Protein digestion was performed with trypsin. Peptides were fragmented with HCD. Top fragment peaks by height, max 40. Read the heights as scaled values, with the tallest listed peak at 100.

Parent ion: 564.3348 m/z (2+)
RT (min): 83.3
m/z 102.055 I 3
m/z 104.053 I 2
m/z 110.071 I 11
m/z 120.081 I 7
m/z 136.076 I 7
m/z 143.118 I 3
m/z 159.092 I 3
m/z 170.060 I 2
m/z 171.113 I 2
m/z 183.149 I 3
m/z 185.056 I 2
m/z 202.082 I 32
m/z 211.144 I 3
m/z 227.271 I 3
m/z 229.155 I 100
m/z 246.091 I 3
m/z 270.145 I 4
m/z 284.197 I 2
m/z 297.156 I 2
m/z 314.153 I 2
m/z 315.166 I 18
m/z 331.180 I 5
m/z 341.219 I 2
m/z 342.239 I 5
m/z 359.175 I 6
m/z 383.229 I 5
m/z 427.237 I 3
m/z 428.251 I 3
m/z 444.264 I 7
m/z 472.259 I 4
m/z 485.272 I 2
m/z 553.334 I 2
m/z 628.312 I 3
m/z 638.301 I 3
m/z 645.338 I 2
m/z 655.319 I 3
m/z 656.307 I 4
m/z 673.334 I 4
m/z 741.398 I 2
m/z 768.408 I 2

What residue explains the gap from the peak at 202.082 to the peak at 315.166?
Between the peaks lies a gap of 113.084, matching leucine or isoleucine (L/I), for which the residue mass is 113.084.

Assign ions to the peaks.
mz,ion
229.155,y2+
342.239,y3+
202.082,b2+
315.166,b3+
428.251,b4+
485.272,b5+
673.334,b7+
211.144,y2-H2O+
185.056,b2-NH3+
297.156,b3-H2O+
655.319,b7-H2O+
656.307,b7-NH3+
768.408,b8-H2O+
645.338,a7+
143.118,int(IG-CO)
171.113,int(IG)
246.091,int(GMG)
284.197,int(LIG)
341.219,int(NLI)
359.175,int(IGMG)
104.053,imm(M)

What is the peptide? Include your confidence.
SNLIGMGILPL, probability 0.90

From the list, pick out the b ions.
b2, b3, b4, b5 and b7.

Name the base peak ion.
What appears at m/z 229.155 is y2+, namely the last 2 residues (PL), charge 1+.

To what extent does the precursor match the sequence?
By calculation the m/z is 564.3283, which means an error of +11.5 ppm.

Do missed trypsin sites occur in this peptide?
No missed cleavages.